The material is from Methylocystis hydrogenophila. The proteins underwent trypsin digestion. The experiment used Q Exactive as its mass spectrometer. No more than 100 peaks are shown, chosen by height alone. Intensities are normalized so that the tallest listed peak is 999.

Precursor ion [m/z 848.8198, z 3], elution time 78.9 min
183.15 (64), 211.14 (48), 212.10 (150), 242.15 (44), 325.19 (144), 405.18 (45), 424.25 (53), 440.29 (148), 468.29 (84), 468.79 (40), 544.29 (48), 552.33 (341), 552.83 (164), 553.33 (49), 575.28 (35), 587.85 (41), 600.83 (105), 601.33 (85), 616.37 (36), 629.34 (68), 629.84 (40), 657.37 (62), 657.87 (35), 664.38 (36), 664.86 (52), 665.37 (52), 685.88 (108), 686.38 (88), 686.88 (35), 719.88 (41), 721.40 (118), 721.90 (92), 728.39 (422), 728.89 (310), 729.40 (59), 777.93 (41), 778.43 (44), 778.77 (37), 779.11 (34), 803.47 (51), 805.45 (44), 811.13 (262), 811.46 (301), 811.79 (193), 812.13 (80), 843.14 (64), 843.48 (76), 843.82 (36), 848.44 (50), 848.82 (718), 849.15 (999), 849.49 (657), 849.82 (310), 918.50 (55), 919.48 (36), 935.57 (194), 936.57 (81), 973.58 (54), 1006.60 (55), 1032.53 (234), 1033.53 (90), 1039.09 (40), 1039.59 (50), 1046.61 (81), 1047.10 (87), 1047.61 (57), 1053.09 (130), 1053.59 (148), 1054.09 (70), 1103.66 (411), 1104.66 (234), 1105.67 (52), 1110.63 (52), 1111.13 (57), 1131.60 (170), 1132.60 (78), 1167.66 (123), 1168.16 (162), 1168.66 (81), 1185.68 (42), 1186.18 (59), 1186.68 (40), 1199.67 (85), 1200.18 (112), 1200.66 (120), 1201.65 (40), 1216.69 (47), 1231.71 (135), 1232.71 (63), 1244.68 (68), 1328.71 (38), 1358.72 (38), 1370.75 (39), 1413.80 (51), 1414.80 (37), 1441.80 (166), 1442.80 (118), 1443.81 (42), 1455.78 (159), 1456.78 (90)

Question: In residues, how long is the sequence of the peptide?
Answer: 23 residues long.

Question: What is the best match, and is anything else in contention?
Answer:
- LPNQFYRPLAIGAPAPLREPPVK - confident, 99%

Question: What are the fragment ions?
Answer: 849.15 -> prec³⁺ iso1; 848.82 -> prec³⁺; 849.49 -> prec³⁺ iso2; 1103.66 -> y10; 552.33 -> y10²⁺; 849.82 -> prec³⁺ iso3; 811.46 -> y22³⁺ iso1; 811.13 -> y22³⁺; 1104.66 -> y10 iso1; 935.57 -> y8; 811.79 -> y22³⁺ iso2; 1441.80 -> b13; 552.83 -> y10²⁺ iso1; 1168.16 -> y21²⁺ iso1; 212.10 -> internal PN; 1053.59 -> b19²⁺ iso1; 440.29 -> y4; 325.19 -> b3; 1231.71 -> y12; 1053.09 -> b19²⁺; 1167.66 -> y21²⁺; 1200.66 -> b10; 721.40 -> b13²⁺; 1442.80 -> b13 iso1; 1200.18 -> b22²⁺ iso1; 685.88 -> b12²⁺; 600.83 -> b10²⁺; 721.90 -> b13²⁺ iso1; 686.38 -> b12²⁺ iso1; 1047.10 -> y19²⁺ iso1; 601.33 -> b10²⁺ iso1; 1199.67 -> b22²⁺; 468.29 -> y8²⁺; 936.57 -> y8 iso1; 1046.61 -> y19²⁺; 1168.66 -> y21²⁺ iso2; 812.13 -> y22³⁺ iso3; 843.48 -> prec-NH3³⁺ iso1; 1054.09 -> b19²⁺ iso2; 843.14 -> prec-NH3³⁺; 183.15 -> a2; 1232.71 -> y12 iso1; 657.37 -> b11²⁺; 1047.61 -> y19²⁺ iso2; 1111.13 -> y20²⁺ iso1; 1006.60 -> y9; 1105.67 -> y10 iso2; 1110.63 -> y20²⁺; 1413.80 -> a13; 553.33 -> y10²⁺ iso2; 211.14 -> b2; 805.45 -> b15²⁺; 242.15 -> internal AIG; 1443.81 -> b13 iso2; 587.85 -> y11²⁺; 468.79 -> y8²⁺ iso1; 1370.75 -> b12; 778.77 -> y21³⁺; 1414.80 -> a13 iso1; 616.37 -> y12²⁺; 664.38 -> internal PAPLRE; 919.48 -> b7; 843.82 -> prec-NH3³⁺ iso2; 657.87 -> b11²⁺ iso1; 686.88 -> b12²⁺ iso2; 779.11 -> y21³⁺ iso1